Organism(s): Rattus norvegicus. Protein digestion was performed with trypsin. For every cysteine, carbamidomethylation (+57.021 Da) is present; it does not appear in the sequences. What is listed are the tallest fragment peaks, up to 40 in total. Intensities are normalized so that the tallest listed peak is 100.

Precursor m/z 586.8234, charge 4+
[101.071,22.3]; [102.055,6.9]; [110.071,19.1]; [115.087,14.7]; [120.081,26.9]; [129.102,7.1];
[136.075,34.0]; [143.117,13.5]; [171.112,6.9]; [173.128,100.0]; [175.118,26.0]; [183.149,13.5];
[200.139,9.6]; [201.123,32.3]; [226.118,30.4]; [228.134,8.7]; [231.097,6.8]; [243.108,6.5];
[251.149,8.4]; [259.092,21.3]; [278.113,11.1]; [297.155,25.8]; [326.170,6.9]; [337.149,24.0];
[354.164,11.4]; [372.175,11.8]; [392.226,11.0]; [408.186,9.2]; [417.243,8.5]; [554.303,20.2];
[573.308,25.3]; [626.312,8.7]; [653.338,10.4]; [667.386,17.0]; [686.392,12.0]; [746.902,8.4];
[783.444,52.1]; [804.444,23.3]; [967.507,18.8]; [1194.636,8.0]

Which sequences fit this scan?
- SLEPQALLGLQNLYHLHLER [0.99]

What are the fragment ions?
- a2, 173.128
- imm. Y, 136.075
- b2, 201.123
- int(PQ), 226.118
- y1, 175.118
- int(PQA), 297.155
- y6, 804.444
- imm. Q, 101.071
- y4, 554.303
- imm. H, 110.071
- y7, 967.507
- y5, 667.386
- int(LG-28), 143.117
- y10-17^2, 653.338
- int(NL-28), 200.139
- int(NL), 228.134
- b6, 626.312
- y3, 417.243
- int(HL), 251.149
- y12^2, 746.902
- y9, 1194.636
- imm. E, 102.055
- int(LG), 171.112
- int(QN), 243.108

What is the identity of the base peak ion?
The m/z 173.128 peak is a2, meaning the first 2 residues (SL), charge 1+, minus CO.

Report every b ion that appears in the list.
b2 and b6.